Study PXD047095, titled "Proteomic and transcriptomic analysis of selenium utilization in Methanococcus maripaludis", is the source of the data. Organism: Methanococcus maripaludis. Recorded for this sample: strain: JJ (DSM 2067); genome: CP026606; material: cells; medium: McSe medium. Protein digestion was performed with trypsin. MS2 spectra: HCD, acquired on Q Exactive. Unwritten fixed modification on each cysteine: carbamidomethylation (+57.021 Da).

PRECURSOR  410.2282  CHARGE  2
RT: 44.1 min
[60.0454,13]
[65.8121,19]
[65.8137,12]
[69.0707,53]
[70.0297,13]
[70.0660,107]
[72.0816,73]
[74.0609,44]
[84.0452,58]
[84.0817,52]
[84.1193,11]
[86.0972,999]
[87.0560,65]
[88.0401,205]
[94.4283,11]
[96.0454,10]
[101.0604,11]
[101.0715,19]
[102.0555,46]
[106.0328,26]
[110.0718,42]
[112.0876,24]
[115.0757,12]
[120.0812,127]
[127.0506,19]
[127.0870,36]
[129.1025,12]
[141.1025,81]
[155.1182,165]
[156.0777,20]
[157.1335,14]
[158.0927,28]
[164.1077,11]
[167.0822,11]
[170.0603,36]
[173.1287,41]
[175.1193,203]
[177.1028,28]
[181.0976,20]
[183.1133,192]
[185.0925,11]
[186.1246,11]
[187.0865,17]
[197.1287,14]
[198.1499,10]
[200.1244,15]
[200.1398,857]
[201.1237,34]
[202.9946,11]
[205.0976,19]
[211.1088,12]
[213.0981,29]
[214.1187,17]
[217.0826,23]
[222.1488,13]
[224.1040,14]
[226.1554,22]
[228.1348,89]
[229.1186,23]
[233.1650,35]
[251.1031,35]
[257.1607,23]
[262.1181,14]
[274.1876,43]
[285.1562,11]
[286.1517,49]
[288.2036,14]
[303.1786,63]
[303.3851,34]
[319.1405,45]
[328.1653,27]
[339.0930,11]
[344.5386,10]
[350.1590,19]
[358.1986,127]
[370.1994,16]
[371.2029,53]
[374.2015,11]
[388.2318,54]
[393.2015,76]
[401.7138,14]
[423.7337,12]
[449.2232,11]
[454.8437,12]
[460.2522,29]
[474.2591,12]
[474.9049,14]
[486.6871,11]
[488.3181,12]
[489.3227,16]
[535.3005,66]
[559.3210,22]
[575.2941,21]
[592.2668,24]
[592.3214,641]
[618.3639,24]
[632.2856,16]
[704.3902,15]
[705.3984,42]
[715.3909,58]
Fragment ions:
175.12,y1 +R
274.19,y2 +V
388.23,y3 +N
535.30,y4 +F
592.32,y5 +G
228.13,b2 +NI
285.16,b3 +G
158.09,y1-NH3
371.20,y3-NH3
575.29,y5-NH3
211.11,b2-NH3
87.06,a1
200.14,a2
257.16,a3
401.71,parent-NH3 2+
177.10,int. GF-CO
186.12,int. NV-CO
205.10,int. GF
214.12,int. NV
262.12,int. FN
319.14,int. GFN
72.08,immonium V
86.10,immonium L/I
112.09,immonium R-NH3
120.08,immonium F
Putative peptide: NIGFNVR 0.99
Calculated mass: 818.4399 Da | Precursor mass error: +2.4 ppm | Explained intensity: 58% | Organism: Methanococcus maripaludis | Observed mass: 818.442 Da | Peptide ends: one end was not made by the enzyme | Order not fixed by the main ion series: N1-I2